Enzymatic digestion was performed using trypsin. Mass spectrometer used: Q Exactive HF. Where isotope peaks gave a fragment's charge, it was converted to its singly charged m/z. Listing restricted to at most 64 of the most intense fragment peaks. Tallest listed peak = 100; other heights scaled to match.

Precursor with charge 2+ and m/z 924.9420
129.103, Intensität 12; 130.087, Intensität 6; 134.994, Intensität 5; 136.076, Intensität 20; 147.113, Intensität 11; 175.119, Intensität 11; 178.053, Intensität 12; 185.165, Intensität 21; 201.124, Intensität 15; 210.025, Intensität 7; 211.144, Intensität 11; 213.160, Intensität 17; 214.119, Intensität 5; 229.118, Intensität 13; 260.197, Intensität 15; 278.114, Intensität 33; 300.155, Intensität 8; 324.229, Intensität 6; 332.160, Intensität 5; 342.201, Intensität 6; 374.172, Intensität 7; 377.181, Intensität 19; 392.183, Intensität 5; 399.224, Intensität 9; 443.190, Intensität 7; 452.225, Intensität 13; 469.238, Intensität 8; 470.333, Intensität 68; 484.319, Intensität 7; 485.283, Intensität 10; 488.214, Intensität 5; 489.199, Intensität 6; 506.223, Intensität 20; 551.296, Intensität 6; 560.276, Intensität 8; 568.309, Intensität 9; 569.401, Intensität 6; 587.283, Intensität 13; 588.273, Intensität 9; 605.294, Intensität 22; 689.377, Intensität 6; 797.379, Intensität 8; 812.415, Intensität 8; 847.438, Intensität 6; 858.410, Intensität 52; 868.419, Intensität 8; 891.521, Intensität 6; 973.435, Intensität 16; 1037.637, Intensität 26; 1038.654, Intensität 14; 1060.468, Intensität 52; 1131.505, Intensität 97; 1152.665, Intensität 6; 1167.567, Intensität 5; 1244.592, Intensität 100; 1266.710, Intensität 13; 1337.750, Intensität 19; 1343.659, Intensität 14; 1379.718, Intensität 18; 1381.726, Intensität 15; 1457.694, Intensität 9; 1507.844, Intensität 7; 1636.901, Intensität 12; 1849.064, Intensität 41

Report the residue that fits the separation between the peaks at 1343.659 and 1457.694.
The difference is 114.035, which corresponds to asparagine (N), residue mass 114.043.

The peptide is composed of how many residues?
It has 16 residues.

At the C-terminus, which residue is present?
R = arginine.

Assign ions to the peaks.
Imm-Y at 136.076, y1 at 175.119, int(VI-CO) at 185.165, a2 at 201.124, int(VI) at 213.160, int(NV) at 214.119, b2 at 229.118, int(YN) at 278.114, b3-H2O at 374.172, int(VYN) at 377.181, b3 at 392.183, y3 at 452.225, b4-H2O at 488.214, b4-NH3 at 489.199, b4 at 506.223, y4 at 551.296, b5-H2O at 587.283, b5-NH3 at 588.273, b5 at 605.294, y7 at 858.410, y8 at 973.435, y9 at 1060.468, y10 at 1131.505, y11 at 1244.592, y12 at 1343.659, y13 at 1457.694

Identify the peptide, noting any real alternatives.
EVYNVIASDGSYVNYR
Confidence in the match: very strong